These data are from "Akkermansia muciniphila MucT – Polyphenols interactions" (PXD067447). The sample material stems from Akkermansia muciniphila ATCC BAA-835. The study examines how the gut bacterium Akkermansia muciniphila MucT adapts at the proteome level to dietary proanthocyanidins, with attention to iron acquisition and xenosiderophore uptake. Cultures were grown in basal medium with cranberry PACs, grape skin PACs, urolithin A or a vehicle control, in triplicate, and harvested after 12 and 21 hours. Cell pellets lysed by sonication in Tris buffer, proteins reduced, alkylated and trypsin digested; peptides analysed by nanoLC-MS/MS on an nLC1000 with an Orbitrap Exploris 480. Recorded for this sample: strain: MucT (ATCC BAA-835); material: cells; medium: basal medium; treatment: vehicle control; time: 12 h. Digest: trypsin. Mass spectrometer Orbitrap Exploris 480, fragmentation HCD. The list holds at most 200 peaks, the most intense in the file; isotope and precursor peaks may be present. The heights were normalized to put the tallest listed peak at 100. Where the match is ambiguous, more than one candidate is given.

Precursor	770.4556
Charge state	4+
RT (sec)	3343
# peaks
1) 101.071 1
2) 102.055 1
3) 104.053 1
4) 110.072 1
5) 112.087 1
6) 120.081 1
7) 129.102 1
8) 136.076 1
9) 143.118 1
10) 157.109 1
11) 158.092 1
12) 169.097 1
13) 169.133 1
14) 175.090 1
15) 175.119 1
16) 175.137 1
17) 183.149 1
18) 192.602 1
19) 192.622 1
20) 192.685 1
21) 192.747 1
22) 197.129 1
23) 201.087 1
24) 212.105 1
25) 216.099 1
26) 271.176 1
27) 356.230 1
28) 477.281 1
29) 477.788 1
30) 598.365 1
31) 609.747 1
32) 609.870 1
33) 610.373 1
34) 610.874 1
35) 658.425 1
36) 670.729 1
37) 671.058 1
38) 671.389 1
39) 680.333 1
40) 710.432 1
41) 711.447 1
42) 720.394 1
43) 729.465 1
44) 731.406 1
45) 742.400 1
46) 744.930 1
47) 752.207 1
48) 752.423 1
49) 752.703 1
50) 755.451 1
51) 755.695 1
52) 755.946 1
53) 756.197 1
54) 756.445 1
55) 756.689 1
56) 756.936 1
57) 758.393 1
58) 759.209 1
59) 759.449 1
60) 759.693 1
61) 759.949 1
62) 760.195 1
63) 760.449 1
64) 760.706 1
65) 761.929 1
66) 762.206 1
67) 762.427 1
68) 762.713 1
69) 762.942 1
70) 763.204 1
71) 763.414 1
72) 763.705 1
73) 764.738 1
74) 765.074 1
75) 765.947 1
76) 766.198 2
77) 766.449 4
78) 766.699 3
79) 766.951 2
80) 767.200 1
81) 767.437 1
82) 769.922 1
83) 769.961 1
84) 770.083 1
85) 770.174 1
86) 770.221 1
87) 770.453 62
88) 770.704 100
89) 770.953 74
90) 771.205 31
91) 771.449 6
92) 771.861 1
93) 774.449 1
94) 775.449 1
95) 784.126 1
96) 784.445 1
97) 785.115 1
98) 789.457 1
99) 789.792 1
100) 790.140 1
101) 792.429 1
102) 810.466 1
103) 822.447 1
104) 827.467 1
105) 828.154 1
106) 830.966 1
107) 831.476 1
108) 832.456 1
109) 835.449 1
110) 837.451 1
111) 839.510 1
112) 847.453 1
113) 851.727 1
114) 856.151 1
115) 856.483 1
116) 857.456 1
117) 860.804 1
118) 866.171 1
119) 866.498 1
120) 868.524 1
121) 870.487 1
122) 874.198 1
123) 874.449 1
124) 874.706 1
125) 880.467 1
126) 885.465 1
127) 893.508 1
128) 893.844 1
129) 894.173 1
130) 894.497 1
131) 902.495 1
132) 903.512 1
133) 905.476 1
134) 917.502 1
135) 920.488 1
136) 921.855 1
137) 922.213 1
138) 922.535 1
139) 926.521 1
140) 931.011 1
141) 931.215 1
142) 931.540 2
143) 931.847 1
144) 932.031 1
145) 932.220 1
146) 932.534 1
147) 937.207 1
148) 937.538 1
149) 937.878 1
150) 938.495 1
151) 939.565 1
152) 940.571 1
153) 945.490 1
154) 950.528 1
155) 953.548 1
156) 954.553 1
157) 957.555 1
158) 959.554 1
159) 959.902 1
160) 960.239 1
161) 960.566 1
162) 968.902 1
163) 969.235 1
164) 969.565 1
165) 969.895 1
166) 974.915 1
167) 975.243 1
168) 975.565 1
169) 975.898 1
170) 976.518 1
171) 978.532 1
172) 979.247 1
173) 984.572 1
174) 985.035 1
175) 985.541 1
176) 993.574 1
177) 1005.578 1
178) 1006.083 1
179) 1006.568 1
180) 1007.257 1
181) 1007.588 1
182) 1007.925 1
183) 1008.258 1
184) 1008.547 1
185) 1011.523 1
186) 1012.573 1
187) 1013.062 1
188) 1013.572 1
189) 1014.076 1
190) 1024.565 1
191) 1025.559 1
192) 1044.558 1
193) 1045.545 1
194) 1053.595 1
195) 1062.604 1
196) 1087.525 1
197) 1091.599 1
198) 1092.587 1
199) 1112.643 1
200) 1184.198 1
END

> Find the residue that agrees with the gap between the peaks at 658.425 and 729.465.
For a gap of 71.040, the match is alanine (A), with residue mass 71.037.

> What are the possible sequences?
1) RITLNLQNVPLREALEYVARASGLILR | 99%

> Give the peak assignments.
- imm(Q), 101.071
- imm(E), 102.055
- imm(R-17), 112.087
- imm(Y), 136.076
- y1-18, 157.109
- y1-17, 158.092
- VP-28 internal, 169.133
- y1, 175.119
- VP internal, 197.129
- EA internal, 201.087
- ASG internal, 216.099
- y2-17, 271.176
- b6^2, 356.230
- b8^2, 477.281
- b8^2+i, 477.788
- b5, 598.365
- y11^2, 609.870
- y11^2+i, 610.373
- y11^2+2i, 610.874
- y6, 658.425
- b6, 711.447
- y7, 729.465
- prec-18^4, 765.947
- prec-17^4, 766.198
- y14^2, 766.449
- y14^2+i, 766.951
- prec^4, 770.453
- prec^4+i, 770.704
- prec^4+2i, 770.953
- prec^4+3i, 771.205
- b13^2, 774.449
- b20^3, 784.126
- y15-17^2, 822.447
- y15^2, 830.966
- b7, 839.510
- y8-17, 868.524
- b24^3, 893.508
- b24^3+i, 893.844
- b24^3+2i, 894.173
- y24^3, 903.512
- b16-17^2, 922.535
- b25^3, 931.215
- y25^3, 937.207
- y25^3+i, 937.538
- y25^3+2i, 937.878
- y9-17, 939.565
- y9-17+i, 940.571
- b8, 953.548
- b8+i, 954.553
- b26^3, 968.902
- b26^3+i, 969.235
- b26^3+2i, 969.565
- b26^3+3i, 969.895
- y26^3, 974.915
- y26^3+i, 975.243
- y18-17^2, 1005.578
- y18-17^2+i, 1006.083
- b17^2, 1012.573
- b18-17^2, 1053.595

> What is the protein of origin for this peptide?
Type II and III secretion system protein (Amuc_1638, B2UM14), residues 319 to 345.

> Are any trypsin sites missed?
3 skipped, after R1, R12 and R20.